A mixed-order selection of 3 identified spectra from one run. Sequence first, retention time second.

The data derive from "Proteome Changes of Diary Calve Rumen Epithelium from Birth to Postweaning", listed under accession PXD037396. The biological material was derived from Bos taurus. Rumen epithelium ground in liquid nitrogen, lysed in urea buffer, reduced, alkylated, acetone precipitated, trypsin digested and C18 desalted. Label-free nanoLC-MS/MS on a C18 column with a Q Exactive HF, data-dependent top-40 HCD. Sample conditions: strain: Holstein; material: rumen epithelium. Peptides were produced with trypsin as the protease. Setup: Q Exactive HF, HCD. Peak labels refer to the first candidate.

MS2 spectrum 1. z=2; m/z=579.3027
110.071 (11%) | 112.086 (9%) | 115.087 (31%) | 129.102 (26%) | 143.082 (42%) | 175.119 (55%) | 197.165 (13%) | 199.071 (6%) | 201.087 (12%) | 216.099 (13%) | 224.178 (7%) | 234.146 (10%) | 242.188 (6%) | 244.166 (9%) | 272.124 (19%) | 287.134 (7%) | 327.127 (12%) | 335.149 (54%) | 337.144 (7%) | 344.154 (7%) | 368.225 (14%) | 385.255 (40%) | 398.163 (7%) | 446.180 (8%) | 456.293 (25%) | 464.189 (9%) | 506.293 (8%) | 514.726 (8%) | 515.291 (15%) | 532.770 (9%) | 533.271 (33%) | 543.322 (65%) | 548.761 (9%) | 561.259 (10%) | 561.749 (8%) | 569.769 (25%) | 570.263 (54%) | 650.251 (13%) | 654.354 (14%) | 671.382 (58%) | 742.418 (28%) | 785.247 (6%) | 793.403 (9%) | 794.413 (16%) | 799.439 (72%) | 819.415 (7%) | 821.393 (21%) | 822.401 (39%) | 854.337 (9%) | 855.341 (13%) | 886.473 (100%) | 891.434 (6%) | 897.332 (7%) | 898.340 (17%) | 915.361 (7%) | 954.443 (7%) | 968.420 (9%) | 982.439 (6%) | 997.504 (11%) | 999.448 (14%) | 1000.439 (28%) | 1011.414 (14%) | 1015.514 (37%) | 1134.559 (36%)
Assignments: 175.119 y1, 385.255 y3, 456.293 y4, 543.322 y5, 671.382 y6, 742.418 y7, 799.439 y8, 886.473 y9, 1015.514 y10, 143.082 b2, 272.124 b3, 368.225 y3-17, 654.354 y6-17, 997.504 y10-18, 398.163 b5-18, 115.087 a2, 201.087 int. AE, 216.099 int. QS, 287.134 int. AQS, 344.154 int. SGAQ, 112.086 Imm-R-17
Peptide: AAESGAQSAPLR
Estimated confidence: 99%
tR = 10.8 min

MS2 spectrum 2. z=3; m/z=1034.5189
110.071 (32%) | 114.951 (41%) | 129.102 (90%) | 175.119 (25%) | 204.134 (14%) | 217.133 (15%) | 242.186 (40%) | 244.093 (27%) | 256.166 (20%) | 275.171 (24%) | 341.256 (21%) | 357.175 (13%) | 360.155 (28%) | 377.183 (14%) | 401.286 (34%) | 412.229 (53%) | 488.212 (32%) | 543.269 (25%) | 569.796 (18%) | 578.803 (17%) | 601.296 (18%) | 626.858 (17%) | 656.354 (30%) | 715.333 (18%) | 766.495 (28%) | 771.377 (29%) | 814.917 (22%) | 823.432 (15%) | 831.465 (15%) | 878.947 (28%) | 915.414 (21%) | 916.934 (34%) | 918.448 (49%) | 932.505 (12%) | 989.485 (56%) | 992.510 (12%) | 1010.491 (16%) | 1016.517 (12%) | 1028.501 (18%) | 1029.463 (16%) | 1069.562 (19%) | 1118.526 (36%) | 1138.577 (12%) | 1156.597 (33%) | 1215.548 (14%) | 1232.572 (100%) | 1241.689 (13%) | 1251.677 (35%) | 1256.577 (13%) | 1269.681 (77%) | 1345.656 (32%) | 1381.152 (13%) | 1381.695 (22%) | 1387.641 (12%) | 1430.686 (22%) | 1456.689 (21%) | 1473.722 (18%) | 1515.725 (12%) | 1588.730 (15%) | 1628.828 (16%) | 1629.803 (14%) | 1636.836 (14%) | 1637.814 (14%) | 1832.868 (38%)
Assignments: 204.134 y2, 275.171 y3, 412.229 y4, 543.269 y5, 656.354 y6, 771.377 y7, 918.448 y8, 989.485 y9, 1118.526 y10, 1232.572 y11, 1345.656 y12, 1473.722 y13, 1588.730 y14, 1832.868 y16, 916.934 y16^2, 1381.152 y24^2, 1430.686 y25^2, 242.186 b2, 341.256 b3, 831.465 b7, 932.505 b8, 1069.562 b9, 1156.597 b10, 578.803 b10^2, 1269.681 b11, 1628.828 b14, 814.917 b14^2, 878.947 b15^2, 992.510 b17^2, 129.102 y1-18, 1215.548 y11-17, 1456.689 y13-17, 1138.577 b10-18, 569.796 b10-18^2, 1251.677 b11-18, 1241.689 a11, 244.093 int. DQ, 357.175 int. DQI, 360.155 int. PFD, 488.212 int. PFDQ, 601.296 int. PFDQI, 110.071 Imm-H
Peptide: IKVDEFVTHSLPFDQINEAFDLMHAGK
Estimated confidence: 99%
tR = 54.0 min

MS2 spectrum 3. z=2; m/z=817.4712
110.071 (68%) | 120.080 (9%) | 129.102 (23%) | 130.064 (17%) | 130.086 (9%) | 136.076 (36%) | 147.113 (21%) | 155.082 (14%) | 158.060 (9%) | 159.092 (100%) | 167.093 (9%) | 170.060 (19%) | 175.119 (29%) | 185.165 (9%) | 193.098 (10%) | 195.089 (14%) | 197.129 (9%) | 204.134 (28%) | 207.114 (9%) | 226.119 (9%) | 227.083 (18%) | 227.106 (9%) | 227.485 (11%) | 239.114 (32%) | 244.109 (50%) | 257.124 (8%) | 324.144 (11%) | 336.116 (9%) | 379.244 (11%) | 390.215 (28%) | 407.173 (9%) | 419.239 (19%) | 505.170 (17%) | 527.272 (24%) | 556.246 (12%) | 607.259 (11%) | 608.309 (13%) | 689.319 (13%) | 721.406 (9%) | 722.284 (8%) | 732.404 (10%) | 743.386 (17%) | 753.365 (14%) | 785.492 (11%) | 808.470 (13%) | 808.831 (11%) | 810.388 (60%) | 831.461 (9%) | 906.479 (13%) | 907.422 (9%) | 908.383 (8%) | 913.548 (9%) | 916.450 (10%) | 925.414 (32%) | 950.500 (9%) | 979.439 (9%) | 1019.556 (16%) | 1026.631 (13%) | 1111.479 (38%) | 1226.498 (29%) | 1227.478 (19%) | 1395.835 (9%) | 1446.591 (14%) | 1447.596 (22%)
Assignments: 147.113 y1, 785.492 y7, 913.548 y8, 1026.631 y9, 1395.835 y12, 239.114 b2, 608.309 b5, 721.406 b6, 906.479 b8, 1019.556 b9, 129.102 y1-18, 130.086 y1-17, 808.470 prec-18^2, 110.071 Imm-H
Peptide: HTQQIIQGIQQLVK
Estimated confidence: 99%
tR = 42.8 min